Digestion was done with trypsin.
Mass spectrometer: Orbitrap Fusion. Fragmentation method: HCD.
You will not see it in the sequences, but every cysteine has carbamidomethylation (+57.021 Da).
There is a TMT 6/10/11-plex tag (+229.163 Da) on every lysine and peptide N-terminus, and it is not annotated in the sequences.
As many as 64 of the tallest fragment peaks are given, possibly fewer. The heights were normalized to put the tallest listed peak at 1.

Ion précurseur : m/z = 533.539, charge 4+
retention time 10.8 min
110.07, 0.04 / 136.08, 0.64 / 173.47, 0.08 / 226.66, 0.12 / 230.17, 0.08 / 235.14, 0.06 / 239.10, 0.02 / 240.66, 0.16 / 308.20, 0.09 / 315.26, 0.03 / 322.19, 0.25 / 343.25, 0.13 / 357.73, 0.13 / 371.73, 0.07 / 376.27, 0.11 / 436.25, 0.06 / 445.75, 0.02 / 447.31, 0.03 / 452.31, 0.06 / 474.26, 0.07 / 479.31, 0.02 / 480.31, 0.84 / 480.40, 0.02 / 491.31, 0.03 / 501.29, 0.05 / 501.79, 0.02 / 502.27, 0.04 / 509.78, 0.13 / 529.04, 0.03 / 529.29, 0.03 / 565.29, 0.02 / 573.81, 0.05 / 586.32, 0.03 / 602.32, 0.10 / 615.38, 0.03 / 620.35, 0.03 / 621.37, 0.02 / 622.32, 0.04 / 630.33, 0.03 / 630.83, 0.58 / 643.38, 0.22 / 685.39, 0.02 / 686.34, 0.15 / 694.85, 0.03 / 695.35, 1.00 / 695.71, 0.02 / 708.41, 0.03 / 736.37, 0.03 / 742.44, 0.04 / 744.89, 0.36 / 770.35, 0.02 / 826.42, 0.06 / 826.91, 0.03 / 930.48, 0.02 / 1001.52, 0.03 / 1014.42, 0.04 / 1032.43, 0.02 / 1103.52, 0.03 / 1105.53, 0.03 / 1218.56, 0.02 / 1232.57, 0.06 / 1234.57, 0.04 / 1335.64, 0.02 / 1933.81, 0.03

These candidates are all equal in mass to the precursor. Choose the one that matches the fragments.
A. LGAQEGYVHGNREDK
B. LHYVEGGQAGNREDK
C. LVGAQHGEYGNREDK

B fits best. For the b and y ions, the match counts are 6 for A, 20 for B and 6 for C.

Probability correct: 0.99
Identified fragments: 376.27 y1 +K, 491.31 y2 +D, 620.35 y3 +E, 445.75 y5 2+ +NR, 474.26 y6 2+ +G, 509.78 y7 2+ +A, 573.81 y8 2+ +Q, 602.32 y9 2+ +G, 630.83 y10 2+ +G, 695.35 y11 2+ +E, 744.89 y12 2+ +V, 826.42 y13 2+ +Y, 343.25 b1 +L, 480.31 b2 +H, 240.66 b2 2+, 643.38 b3 +Y, 322.19 b3 2+, 742.44 b4 +V, 371.73 b4 2+, 436.25 b5 2+ +E, 930.48 y6-NH3, 1001.52 y7-NH3, 565.29 y8-NH3 2+, 686.34 y11-H2O 2+, 736.37 y12-NH3 2+, 315.26 a1, 452.31 a2, 615.38 a3, 529.04 parent-H2O 4+, 110.07 immonium H, 136.08 immonium Y, 230.17 intact tag, 529.29 parent-H2O 4+ M+1